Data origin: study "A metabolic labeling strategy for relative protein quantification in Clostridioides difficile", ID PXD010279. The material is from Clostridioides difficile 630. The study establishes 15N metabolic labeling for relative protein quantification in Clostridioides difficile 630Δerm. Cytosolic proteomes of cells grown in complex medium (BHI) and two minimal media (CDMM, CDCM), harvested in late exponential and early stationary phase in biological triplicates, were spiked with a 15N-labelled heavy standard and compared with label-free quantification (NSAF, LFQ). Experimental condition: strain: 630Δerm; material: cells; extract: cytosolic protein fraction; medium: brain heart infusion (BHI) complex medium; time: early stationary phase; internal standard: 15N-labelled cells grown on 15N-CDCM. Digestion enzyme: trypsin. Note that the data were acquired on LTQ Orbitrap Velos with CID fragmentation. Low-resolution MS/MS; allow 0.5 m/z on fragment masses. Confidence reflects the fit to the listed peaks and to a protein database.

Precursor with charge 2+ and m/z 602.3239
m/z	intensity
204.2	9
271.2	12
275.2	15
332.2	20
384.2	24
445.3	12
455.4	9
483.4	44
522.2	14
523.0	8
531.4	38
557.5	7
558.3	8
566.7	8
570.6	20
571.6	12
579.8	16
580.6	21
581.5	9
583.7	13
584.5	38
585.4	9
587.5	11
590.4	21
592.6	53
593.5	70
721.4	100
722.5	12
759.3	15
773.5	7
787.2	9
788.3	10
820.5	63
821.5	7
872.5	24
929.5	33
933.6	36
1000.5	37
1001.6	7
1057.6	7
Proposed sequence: AAQLVEM[Oxidation]LGAGK (confident, 99%)
Elemental formula: C51H90N14O17S; Calculated mass: 1202.6329 Da; Mass error: +0.3 ppm; Share of listed intensity explained: 67%; Bond coverage: 9 of 11; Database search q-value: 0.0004; Precursor neutral mass: 1202.633 Da
Fragment assignments: 204.2: y2, 271.2: b3, 275.2: y3, 332.2: y4, 384.2: b4, 445.3: y5, 455.4: a5, 483.4: b5, 531.4: y10++, 593.5: prec-H2O++, 721.4: y7, 722.5: y7 13C, 759.3: b7, 820.5: y8, 821.5: y8 13C, 872.5: b8, 929.5: b9, 933.6: y9, 1000.5: b10, 1001.6: b10 13C, 1057.6: b11